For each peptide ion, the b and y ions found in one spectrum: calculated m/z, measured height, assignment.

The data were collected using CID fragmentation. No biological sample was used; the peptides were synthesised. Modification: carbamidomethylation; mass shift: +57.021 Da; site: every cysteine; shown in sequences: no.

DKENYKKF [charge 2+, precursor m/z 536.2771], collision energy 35
166.086;4 <y1>
244.129;6 <b2>
294.181;22 <y2>
373.172;8 <b3>
414.716;2 <y6^2>
422.276;5 <y3>
453.738;100 <b7^2>
478.764;98 <y7^2>
487.215;5 <b4>
585.340;4 <y4>
650.278;13 <b5>
699.382;6 <y5>
778.373;33 <b6>
828.425;27 <y6>
906.468;5 <b7>

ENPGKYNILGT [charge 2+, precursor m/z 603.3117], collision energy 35
244.093;23 <b2>
290.171;8 <y3>
345.166;5 <b6^2>
398.167;3 <b4>
403.255;5 <y4>
458.730;5 <b8^2>
481.769;100 <y9^2>
515.272;28 <b9^2>
517.298;5 <y5>
526.262;3 <b5>
538.790;5 <y10^2>
543.783;13 <b10^2>
680.361;13 <y6>
803.368;5 <b7>
808.456;3 <y7>
916.452;5 <b8>
962.531;56 <y9>
1029.536;5 <b9>

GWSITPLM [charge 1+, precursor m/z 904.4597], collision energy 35
263.142;2 <y2>
331.140;2 <b3>
360.195;100 <y3>
444.224;2 <b4>
461.243;56 <y4>
545.272;86 <b5>
574.327;10 <y5>
642.325;5 <b6>
661.359;14 <y6>
755.409;55 <b7>

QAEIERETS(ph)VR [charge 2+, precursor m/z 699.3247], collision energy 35
274.187;100 <y2>
329.146;4 <b3>
414.192;19 <y6^2>
428.712;6 <b7^2>
441.186;34 <y3>
442.230;9 <b4>
478.714;6 <y7^2>
535.255;15 <y8^2>
542.233;33 <y4>
571.272;21 <b5>
599.777;14 <y9^2>
612.269;12 <b10^2>
635.295;21 <y10^2>
671.276;22 <y5>
727.373;12 <b6>
827.377;23 <y6>
856.416;20 <b7>
956.420;10 <y7>
957.464;41 <b8>
1069.504;14 <y8>
1124.462;4 <b9>
1198.546;2 <y9>
1223.530;15 <b10>
1269.583;3 <y10>

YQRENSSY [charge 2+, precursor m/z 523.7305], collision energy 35
182.081;69 <y1>
269.113;50 <y2>
292.129;35 <b2>
346.162;4 <b5^2>
356.145;12 <y3>
389.678;10 <b6^2>
433.194;50 <b7^2>
442.199;10 <y7^2>
448.230;23 <b3>
470.188;10 <y4>
577.273;15 <b4>
599.231;6 <y5>
691.316;44 <b5>
755.332;83 <y6>
778.348;69 <b6>
865.380;100 <b7>
883.390;12 <y7>

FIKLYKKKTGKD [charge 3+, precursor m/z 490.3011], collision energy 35
261.160;5 <b2>
262.140;3 <y2>
319.161;1 <y3>
333.205;1 <b5^2>
338.703;5 <y6^2>
389.255;3 <b3>
397.252;6 <b6^2>
420.209;5 <y4>
461.300;11 <b7^2>
484.282;22 <y8^2>
502.339;4 <b4>
525.347;8 <b8^2>
540.824;13 <y9^2>
548.304;10 <y5>
575.871;3 <b9^2>
604.872;100 <y10^2>
661.414;18 <y11^2>
665.402;4 <b5>
668.429;19 <b11^2>
676.399;5 <y6>
793.497;4 <b6>

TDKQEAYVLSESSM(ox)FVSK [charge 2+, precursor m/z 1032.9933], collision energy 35
333.213;5 <y3>
345.177;5 <b3>
473.235;12 <b4>
480.282;12 <y4>
509.232;5 <y9^2>
568.285;2 <b10^2>
602.278;15 <b5>
627.317;12 <y5>
632.806;2 <b11^2>
673.315;25 <b6>
714.349;12 <y6>
719.838;15 <b13^2>
796.879;5 <y14^2>
801.381;40 <y7>
836.378;40 <b7>
860.909;2 <y15^2>
866.890;5 <b15^2>
916.425;8 <b16^2>
924.956;73 <y16^2>
930.424;30 <y8>
935.447;75 <b8>
982.469;8 <y17^2>
1017.456;95 <y9>
1048.531;38 <b9>
1130.540;100 <y10>
1135.563;20 <b10>
1229.608;62 <y11>
1264.606;22 <b11>
1351.638;5 <b12>
1392.672;48 <y12>
1438.670;5 <b13>
1463.709;32 <y13>
1585.705;5 <b14>
1592.751;15 <y14>
1720.810;10 <y15>
1732.773;5 <b15>
1831.842;10 <b16>

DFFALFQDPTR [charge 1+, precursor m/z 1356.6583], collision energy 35
481.208;2 <b4>
594.292;3 <b5>
741.361;4 <b6>
763.373;1 <y6>
947.495;3 <y8>
984.446;3 <b8>
1094.563;4 <y9>
1241.631;100 <y10>

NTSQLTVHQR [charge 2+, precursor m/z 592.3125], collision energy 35
175.119;7 <y1>
216.098;26 <b2>
303.178;41 <y2>
377.222;3 <y6^2>
431.188;9 <b4>
440.236;90 <y3>
441.251;19 <y7^2>
484.767;81 <y8^2>
535.291;25 <y9^2>
539.305;46 <y4>
544.273;22 <b5>
640.353;100 <y5>
645.320;9 <b6>
744.389;4 <b7>
753.437;66 <y6>
881.495;56 <y7>
968.527;37 <y8>
1009.506;13 <b9>

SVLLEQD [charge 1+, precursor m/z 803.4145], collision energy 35
262.103;9 <y2>
300.192;18 <b3>
391.146;21 <y3>
413.276;33 <b4>
504.230;34 <y4>
542.318;100 <b5>
617.314;68 <y5>
670.377;87 <b6>
716.383;2 <y6>

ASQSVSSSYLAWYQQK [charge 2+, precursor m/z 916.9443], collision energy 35
275.171;2 <y2>
374.167;2 <b4>
403.230;14 <y3>
473.235;8 <b5>
560.267;3 <b6>
566.293;91 <y4>
593.798;2 <y9^2>
647.299;3 <b7>
680.830;2 <y11^2>
734.332;5 <b8>
752.373;100 <y5>
773.880;1 <y13^2>
823.410;74 <y6>
837.910;9 <y14^2>
881.426;3 <y15^2>
897.395;6 <b9>
936.494;40 <y7>
1010.479;19 <b10>
1081.516;32 <b11>
1099.557;30 <y8>
1186.589;24 <y9>
1267.595;37 <b12>
1273.621;24 <y10>
1360.653;76 <y11>
1430.659;18 <b13>
1459.722;6 <y12>
1546.754;6 <y13>
1558.717;7 <b14>
1686.776;6 <b15>

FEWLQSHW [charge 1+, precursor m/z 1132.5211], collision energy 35
429.188;11 <y3>
557.247;5 <y4>
576.282;4 <b4>
670.331;20 <y5>
704.340;96 <b5>
856.410;4 <y6>
928.431;100 <b7>
985.453;4 <y7>